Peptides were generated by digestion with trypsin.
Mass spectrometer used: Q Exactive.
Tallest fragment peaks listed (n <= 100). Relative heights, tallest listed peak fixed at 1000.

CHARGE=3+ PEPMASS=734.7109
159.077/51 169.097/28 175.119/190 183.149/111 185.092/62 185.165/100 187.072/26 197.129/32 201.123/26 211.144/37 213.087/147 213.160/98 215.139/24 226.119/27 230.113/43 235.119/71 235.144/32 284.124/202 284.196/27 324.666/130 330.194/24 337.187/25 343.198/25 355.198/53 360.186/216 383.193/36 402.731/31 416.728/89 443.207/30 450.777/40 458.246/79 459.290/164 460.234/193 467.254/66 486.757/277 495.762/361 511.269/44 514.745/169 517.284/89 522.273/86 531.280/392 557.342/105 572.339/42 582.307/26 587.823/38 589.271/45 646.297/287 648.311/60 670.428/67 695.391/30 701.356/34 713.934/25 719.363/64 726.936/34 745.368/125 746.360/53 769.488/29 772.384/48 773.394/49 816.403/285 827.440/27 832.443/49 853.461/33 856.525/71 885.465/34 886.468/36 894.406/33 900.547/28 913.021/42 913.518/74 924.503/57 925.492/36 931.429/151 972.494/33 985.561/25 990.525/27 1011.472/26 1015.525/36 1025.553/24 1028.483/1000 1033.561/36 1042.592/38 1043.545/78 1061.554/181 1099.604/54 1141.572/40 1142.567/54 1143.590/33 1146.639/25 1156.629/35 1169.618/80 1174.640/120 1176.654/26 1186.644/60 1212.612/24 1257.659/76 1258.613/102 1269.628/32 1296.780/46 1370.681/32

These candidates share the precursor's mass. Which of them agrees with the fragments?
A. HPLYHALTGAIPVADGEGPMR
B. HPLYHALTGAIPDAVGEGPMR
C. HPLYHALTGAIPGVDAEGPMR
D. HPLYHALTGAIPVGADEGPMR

B (HPLYHALTGAIPDAVGEGPMR). Series b and y, matched ions: 25 for A, 27 for B, 24 for C and 24 for D.

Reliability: 99%
Explained peaks: 175.12 is y(1) | 460.23 is y(4) | 589.27 is y(5) | 646.30 is y(6) | 745.37 is y(7) | 816.40 is y(8) | 931.43 is y(9) | 1028.48 is y(10) | 514.75 is y(10)++ | 1141.57 is y(11) | 1212.61 is y(12) | 1269.63 is y(13) | 1370.68 is y(14) | 235.12 is b(2) | 511.27 is b(4) | 324.67 is b(5)++ | 719.36 is b(6) | 360.19 is b(6)++ | 832.44 is b(7) | 416.73 is b(7)++ | 467.25 is b(8)++ | 990.53 is b(9) | 495.76 is b(9)++ | 1061.55 is b(10) | 531.28 is b(10)++ | 1174.64 is b(11) | 587.82 is b(11)++ | 443.21 is y(4)-NH3 | 330.19 is b(3)-H2O | 701.36 is b(6)-H2O | 458.25 is b(8)-H2O++ | 486.76 is b(9)-H2O++ | 1043.55 is b(10)-H2O | 522.27 is b(10)-H2O++ | 1156.63 is b(11)-H2O | 1033.56 is a(10) | 1146.64 is a(11) | 159.08 is internal-TG | 183.15 is internal-PL-CO | 185.09 is internal-PD-CO | 187.07 is internal-DA | 197.13 is internal-LT-H2O | 211.14 is internal-PL | 213.09 is internal-PD | 215.14 is internal-LT | 230.11 is internal-TGA | 284.12 is internal-PDA | 343.20 is internal-ALTG | 383.19 is internal-PDAV | 582.31 is internal-PLYHA | 695.39 is internal-PLYHAL | 1142.57 is y(11) iso1